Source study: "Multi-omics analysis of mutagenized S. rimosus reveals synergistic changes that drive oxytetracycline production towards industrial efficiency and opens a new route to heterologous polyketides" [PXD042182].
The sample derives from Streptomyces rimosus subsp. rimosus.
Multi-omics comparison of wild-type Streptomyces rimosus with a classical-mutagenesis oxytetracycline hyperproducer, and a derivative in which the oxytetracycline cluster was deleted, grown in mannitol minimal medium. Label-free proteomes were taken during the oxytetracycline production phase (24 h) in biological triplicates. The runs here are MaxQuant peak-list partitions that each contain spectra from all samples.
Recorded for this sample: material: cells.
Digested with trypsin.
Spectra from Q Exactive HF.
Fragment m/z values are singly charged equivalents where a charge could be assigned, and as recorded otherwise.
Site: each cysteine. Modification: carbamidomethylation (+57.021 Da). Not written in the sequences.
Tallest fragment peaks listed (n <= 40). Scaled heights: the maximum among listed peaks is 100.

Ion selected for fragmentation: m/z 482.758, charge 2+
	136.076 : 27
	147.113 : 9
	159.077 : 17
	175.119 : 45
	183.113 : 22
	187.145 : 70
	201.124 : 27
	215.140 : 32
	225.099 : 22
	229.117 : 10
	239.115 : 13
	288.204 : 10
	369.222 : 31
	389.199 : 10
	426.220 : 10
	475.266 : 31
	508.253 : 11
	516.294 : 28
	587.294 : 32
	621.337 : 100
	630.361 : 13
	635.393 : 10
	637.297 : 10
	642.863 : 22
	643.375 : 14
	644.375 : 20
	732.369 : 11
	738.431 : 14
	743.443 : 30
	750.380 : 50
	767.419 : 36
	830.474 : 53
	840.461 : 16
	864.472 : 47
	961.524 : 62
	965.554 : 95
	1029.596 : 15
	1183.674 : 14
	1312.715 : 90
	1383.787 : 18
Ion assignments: 175.12: y1 +R; 621.34: y5; 750.38: y6 +E; 215.14: b2 +TL; 732.37: y6-H2O; 187.15: a2
Best match: TLEPFTTR
How sure: 90%
Not ruled out: -
Intensity explained: 26%
Cleavages seen: 3 of 7
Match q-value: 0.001
From protein: Phosphinothricin N-acetyltransferase (bar, A0ABY3ZBT8)
Protein positions: 171-178
Organism: Streptomyces rimosus
Measured neutral mass: 963.501 Da